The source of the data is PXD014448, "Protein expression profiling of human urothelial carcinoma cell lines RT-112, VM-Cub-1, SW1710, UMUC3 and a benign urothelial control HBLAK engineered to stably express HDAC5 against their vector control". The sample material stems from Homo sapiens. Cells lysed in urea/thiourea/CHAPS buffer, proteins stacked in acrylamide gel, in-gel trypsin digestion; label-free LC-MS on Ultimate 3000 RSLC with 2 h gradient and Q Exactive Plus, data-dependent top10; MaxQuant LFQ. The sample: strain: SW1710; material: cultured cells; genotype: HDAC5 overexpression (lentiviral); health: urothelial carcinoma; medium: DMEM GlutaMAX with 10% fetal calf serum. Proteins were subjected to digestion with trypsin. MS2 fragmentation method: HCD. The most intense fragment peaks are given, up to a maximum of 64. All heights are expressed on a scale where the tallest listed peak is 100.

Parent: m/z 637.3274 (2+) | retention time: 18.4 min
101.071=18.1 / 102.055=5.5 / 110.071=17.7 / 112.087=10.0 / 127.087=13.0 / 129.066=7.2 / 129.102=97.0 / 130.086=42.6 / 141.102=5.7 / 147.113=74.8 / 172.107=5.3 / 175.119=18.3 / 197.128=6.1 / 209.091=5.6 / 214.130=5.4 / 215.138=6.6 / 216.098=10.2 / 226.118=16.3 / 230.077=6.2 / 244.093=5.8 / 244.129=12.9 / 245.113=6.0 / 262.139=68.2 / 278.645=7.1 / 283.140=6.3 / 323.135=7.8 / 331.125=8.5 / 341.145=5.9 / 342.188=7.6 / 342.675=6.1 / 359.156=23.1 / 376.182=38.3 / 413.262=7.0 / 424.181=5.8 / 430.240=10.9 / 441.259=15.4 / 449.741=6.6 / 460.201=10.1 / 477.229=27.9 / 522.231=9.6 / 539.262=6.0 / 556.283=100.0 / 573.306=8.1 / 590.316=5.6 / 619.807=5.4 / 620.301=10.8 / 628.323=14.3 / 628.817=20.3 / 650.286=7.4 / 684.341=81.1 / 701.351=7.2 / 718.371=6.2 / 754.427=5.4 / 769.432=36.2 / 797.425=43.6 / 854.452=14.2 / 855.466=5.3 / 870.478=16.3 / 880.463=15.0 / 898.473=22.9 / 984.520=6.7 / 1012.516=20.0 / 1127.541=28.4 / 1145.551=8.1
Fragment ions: 147.113: y1, 262.139: y2, 376.182: y3, 477.229: y4, 590.316: y5, 718.371: y6, 214.130: b1, 342.188: b2, 441.259: b3, 556.283: b4, 684.341: b5, 342.675: b5++, 797.425: b6, 898.473: b7, 449.741: b7++, 1012.516: b8, 1127.541: b9, 129.102: y1-H2O, 130.086: y1-NH3, 244.129: y2-H2O, 245.113: y2-NH3, 359.156: y3-NH3, 460.201: y4-NH3, 701.351: y6-NH3, 880.463: b7-H2O, 413.262: a3, 769.432: a6, 870.478: a7, 984.520: a8, 628.323: prec-H2O++, 628.817: prec-NH3++, 197.128: int(LT-H2O), 215.138: int(LT), 216.098: int(TN), 230.077: int(ND), 244.093: int(DQ), 331.125: int(TND), 101.071: imm(Q), 112.087: imm(R-NH3)
Proposed sequence: [+57.0215]-RQVDQLTNDK
Match probability: 90%
Chemical formula: C51H88N18O20
Precursor mass error: -1.6 ppm
Share of listed intensity explained: 81%
Cleavages seen: 9 of 9
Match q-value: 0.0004
Source protein: Vimentin (VIM, P08670)
Observed mass: 1272.640 Da